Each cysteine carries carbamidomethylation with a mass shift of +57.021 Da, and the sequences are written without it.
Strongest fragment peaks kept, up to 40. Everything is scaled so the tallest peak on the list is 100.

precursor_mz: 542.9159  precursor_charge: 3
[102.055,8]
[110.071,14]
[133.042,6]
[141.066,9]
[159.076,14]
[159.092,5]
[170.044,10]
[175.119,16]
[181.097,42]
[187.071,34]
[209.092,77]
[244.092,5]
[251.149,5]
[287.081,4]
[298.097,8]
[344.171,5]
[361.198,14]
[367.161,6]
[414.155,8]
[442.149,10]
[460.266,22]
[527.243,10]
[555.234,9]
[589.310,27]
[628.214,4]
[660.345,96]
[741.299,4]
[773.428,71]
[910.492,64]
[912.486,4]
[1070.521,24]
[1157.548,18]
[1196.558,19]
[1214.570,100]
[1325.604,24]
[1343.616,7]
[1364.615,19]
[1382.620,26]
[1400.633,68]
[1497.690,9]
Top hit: EPGEGSCHLAEVWR (99%)
Mods: only the fixed ones | Calculated monoisotopic mass: 1625.7256 Da | Mass error: +0.1 ppm | Explained intensity: 86% | Cleavages seen: 13 of 13 | Neutral mass: 1625.726 Da | Order not fixed by the main ion series: none
Peak labels:
[102.055,8] <a1+>
[110.071,14] <imm. H>
[133.042,6] <imm. C(cam)>
[141.066,9] <n/a>
[159.076,14] <internal-GE-CO>
[159.092,5] <imm. W>
[170.044,10] <n/a>
[175.119,16] <y1+>
[181.097,42] <n/a>
[187.071,34] <internal-GE>
[209.092,77] <b2-H2O+>
[244.092,5] <internal-GEG>
[251.149,5] <internal-HL>
[287.081,4] <n/a>
[298.097,8] <internal-CH>
[344.171,5] <y2-NH3+>
[361.198,14] <y2+>
[367.161,6] <n/a>
[414.155,8] <n/a>
[442.149,10] <internal-GSCH>
[460.266,22] <y3+>
[527.243,10] <n/a>
[555.234,9] <n/a>
[589.310,27] <y4+>
[628.214,4] <n/a>
[660.345,96] <y5+>
[741.299,4] <n/a>
[773.428,71] <y6+>
[910.492,64] <y7+>
[912.486,4] <n/a>
[1070.521,24] <y8+>
[1157.548,18] <y9+>
[1196.558,19] <y10-H2O+>
[1214.570,100] <y10+>
[1325.604,24] <y11-H2O+>
[1343.616,7] <y11+>
[1364.615,19] <n/a>
[1382.620,26] <y12-H2O+>
[1400.633,68] <y12+>
[1497.690,9] <y13+>

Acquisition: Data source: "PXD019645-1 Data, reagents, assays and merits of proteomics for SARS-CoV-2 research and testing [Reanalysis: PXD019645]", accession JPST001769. Cleaved with trypsin. The spectra were recorded on Orbitrap Fusion Lumos.